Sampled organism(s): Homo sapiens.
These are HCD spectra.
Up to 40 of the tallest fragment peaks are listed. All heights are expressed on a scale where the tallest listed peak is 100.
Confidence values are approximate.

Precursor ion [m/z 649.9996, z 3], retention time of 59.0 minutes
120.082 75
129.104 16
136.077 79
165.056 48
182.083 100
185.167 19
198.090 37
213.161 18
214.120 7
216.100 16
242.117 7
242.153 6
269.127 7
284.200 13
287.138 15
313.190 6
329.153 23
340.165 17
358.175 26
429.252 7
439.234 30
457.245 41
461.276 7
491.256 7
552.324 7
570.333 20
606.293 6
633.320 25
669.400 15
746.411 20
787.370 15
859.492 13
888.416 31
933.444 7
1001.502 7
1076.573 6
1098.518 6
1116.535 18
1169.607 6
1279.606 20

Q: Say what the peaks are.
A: y1+ 182.083, immonium Y 136.077, immonium F 120.082, b6+ 457.245, b3-H2O+ 198.090, y7+ 888.416, b6-H2O+ 439.234, b5+ 358.175, y2+ 329.153, y10+ 1279.606, b7+ 570.333, internal VI-CO 185.167, internal VI 213.161, y9+ 1116.535, b5-H2O+ 340.165, b3+ 216.100, y6+ 787.370, b4+ 287.138, b8+ 669.400, internal AVI 284.200, b7-H2O+ 552.324, internal AAA 214.120, y8+ 1001.502, b4-H2O+ 269.127, internal IVYD 491.256, a6+ 429.252, internal AAV 242.153, internal AAAV 313.190, y9-H2O+ 1098.518

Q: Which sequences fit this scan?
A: GSAAAVIVYDITKQDSFY 99%